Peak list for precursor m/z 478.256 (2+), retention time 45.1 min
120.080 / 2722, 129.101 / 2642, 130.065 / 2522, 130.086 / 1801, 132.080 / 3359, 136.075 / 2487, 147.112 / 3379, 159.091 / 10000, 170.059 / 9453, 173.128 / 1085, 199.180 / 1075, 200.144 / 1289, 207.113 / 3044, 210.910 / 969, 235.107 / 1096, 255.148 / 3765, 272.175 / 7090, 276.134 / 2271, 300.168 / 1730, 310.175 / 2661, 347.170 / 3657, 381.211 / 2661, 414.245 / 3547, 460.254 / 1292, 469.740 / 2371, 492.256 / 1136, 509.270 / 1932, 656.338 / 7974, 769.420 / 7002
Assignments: 120.080 = Imm-F, 129.101 = y1-18, 130.086 = y1-17, 136.075 = Imm-Y, 147.112 = y1, 159.091 = Imm-W, 207.113 = int AY-28, 235.107 = int AY, 272.175 = a2, 276.134 = int FQ, 300.168 = b2, 310.175 = y2, 347.170 = int FQA, 381.211 = y3, 460.254 = int LFQA, 469.740 = prec-17^2, 509.270 = y4, 656.338 = y5, 769.420 = y6
Candidate: WLFQAYK 99%
Mods: none | Elemental formula: C49H66N10O10 | Calculated monoisotopic mass: 954.4963 Da | Explained intensity: 71% | Organism: Caenorhabditis elegans | Observed mass: 954.497 Da | Stretches of unproven order: none

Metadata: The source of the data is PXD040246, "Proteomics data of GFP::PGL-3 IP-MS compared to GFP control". Sample from Caenorhabditis elegans. The sample: material: embryos; treatment: heat stress (26 °C); extract: GFP-Trap immunoprecipitation. The digest was prepared with trypsin. Note that the data were acquired on Orbitrap Exploris 480 with HCD fragmentation.